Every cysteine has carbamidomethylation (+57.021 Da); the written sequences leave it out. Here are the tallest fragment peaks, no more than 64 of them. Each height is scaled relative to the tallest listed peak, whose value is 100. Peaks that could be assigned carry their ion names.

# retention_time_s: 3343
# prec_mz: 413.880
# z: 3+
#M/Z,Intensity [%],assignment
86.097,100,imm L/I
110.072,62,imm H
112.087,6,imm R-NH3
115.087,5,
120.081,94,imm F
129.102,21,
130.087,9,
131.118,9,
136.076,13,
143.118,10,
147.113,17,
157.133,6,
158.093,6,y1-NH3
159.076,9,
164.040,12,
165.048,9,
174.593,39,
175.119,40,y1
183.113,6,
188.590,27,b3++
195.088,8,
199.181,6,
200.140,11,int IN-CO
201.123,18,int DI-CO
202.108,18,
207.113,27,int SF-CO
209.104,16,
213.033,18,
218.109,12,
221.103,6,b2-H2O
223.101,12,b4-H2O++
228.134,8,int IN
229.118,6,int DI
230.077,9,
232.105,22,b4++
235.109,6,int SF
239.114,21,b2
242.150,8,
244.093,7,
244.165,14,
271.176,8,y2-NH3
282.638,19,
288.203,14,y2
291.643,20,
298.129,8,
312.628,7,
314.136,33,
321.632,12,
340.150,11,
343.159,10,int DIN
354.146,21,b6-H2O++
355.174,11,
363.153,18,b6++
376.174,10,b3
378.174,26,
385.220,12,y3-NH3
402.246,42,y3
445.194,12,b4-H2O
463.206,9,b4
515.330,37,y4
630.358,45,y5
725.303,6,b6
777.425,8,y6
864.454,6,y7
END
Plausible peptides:
1) HTHSFDINIR | secure
Chemical formula: C54H82N18O16 | Calculated monoisotopic mass: 1238.6156 Da | Matched intensity: 63% | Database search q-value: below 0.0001 | Precursor neutral mass: 1238.618 Da | Residues whose order the peaks leave open: H1-T2

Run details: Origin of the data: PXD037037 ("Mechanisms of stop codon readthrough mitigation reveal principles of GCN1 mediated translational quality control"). Species in the dataset: Caenorhabditis elegans and Homo sapiens. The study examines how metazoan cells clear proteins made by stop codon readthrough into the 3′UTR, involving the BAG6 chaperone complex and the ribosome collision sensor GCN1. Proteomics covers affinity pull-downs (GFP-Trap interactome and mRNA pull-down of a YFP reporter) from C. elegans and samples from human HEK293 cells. Protein digestion was performed with trypsin. Mass spectrometer: Q Exactive HF. Fragmentation method: HCD.